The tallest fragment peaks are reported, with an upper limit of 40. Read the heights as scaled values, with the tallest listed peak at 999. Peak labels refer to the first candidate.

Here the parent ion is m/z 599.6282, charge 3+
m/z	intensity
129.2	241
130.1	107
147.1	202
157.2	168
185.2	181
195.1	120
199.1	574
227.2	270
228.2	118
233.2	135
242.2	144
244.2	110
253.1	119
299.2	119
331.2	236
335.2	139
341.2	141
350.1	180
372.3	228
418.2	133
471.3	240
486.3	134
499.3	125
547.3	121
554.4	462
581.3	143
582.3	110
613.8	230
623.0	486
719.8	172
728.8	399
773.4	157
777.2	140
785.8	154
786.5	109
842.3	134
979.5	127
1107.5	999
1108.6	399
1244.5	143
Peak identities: y1 +K = 147.1; y3 +ST = 335.2; y5 +PD = 547.3; y9 = 1107.5; y9^2 = 554.4; y10 +H = 1244.5; y10^2 = 623.0; y12^2 +PD = 728.8; y12^3 = 486.3; y13^2 +N = 785.8; y14^2 +L = 842.3; b2 +IL = 227.2; b3 +N = 341.2; y1-H2O = 129.2; y10-H2O^2 = 613.8; y12-H2O^2 = 719.8; a2 = 199.1; y9+i = 1108.6
Peptide matches: {"ILNPDHPC(cam)FRPDSTK": 0.99}
Mods: carbamidomethylation on C8
Formula: C78H121N23O24S
Theoretical neutral mass: 1795.8676 Da
Share of listed intensity explained: 62%
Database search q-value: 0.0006
From protein: Mediator of RNA polymerase II transcription subunit 24 (MED24, O75448)
Location: 539-553
Residues whose order the peaks leave open: P4-D5, P7-R10, P11-D12, S13-T14

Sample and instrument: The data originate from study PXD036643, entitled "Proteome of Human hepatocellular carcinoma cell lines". The sample under study is from Homo sapiens. Cells lysed in T-PER with sonication, FASP trypsin digestion, high-pH reversed-phase tip fractionation into six fractions; nanoLC C18 80-min gradient on Orbitrap Fusion Lumos, DDA with HCD and ion-trap MS2. Recorded for this sample: run type: fraction series; strain: HCCLM3; material: cultured cells; health: hepatocellular carcinoma; medium: DMEM with 10% fetal bovine serum; extract: whole-cell lysate tryptic peptides, high-pH reversed-phase fractionated; fraction: 4. Cleavage enzyme: trypsin. Method used for fragmentation: HCD. MS2 resolution: low (0.5 m/z tolerance).